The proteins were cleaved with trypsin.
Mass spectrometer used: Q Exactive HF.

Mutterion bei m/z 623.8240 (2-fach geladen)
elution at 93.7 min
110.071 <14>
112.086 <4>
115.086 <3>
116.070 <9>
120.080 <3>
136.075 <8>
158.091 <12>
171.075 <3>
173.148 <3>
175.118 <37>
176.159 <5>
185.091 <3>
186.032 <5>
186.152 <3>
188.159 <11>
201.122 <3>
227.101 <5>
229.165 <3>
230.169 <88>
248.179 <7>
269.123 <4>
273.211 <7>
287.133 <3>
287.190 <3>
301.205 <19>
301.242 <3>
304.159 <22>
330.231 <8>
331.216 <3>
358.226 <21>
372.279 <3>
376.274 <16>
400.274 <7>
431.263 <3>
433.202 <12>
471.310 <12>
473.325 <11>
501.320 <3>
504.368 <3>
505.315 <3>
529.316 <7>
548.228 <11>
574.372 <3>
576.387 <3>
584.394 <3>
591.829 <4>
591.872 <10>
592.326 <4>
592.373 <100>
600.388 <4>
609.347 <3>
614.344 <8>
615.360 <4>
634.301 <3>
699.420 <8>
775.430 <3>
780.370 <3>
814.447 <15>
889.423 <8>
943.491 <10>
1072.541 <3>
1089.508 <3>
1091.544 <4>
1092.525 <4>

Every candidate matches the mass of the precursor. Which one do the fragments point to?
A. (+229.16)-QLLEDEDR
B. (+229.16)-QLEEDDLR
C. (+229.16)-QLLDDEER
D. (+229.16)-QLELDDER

(+229.16)-QLLDDEER, labeled C. Counting the matched b and y ions gives 6 for A, 5 for B, 11 for C and 7 for D.

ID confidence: very high
Matched peaks: {"whole tag": 230.169, "y(1)": 175.118, "y(2)": 304.159, "b(1)": 358.226, "b(5)": 814.447, "y(3)": 433.202, "y(1)-NH3": 158.091, "b(2)": 471.310, "y(4)": 548.228, "b(6)": 943.491, "y(7)": 889.423, "a(1)": 330.231, "b(4)": 699.420, "imm. R-NH3": 112.086, "b(3)": 584.394, "y(2)-NH3": 287.133}